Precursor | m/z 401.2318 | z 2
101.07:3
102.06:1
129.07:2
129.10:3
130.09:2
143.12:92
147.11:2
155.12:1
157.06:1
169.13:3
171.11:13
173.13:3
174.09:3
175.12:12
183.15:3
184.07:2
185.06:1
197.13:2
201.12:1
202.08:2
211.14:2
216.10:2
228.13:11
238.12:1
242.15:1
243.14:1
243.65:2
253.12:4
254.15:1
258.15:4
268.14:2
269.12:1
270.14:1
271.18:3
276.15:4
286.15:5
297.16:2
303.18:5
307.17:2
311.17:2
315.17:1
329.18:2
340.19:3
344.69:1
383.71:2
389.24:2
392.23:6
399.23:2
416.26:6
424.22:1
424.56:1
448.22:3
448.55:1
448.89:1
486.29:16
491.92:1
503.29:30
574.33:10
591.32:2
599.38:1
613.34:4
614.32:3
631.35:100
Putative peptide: GLGASLQR
Conf.: almost certain
Modified residues: none
Elemental formula: C33H60N12O11
Calculated monoisotopic mass: 800.4505 Da
Error: -1.7 ppm
Share of listed intensity explained: 78%
Bonds covered: 6 of 7
Protein match: Protein FLUORESCENT IN BLUE LIGHT, chloroplastic (FLU, Q940U6)
Measured neutral mass: 800.449 Da
Assignments: imm Q (101.07), internal GA (129.07), a2 (143.12), b2 (171.11), internal SL-CO (173.13), y1 (175.12), internal SL (201.12), internal GAS (216.10), b3 (228.13), internal LQ (242.15), y4-H2O^2 (243.14), y2-NH3 (286.15), y2 (303.18), y6-H2O^2 (307.17), internal SLQ-H2O (311.17), internal SLQ (329.18), precursor-H2O^2 (392.23), y3-NH3 (399.23), y3 (416.26), y4 (503.29), y5 (574.33), y6-H2O (613.34), y6-NH3 (614.32), y6 (631.35)

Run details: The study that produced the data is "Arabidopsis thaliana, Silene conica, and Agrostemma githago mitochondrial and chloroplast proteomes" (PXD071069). The study asks how loss of mitochondrial tRNA and ribosomal protein genes has reshaped the mitochondrial translation machinery, by comparing proteomes of purified mitochondria, purified chloroplasts and total leaf tissue across flowering plants with different mitochondrial gene content. Two biological replicates were taken per species and sample type. This subset holds the Arabidopsis thaliana purified chloroplast replicates. Sample conditions: organism: Arabidopsis thaliana; strain: Col-0; material: purified chloroplasts from rosette leaves; time: about 9 weeks after sowing; medium: potting mix, short day (10 h light); extract: PreOmics iST lysis, S-trap tryptic digest. Digestion: trypsin. MS instrument: Q Exactive HF | fragmentation: HCD.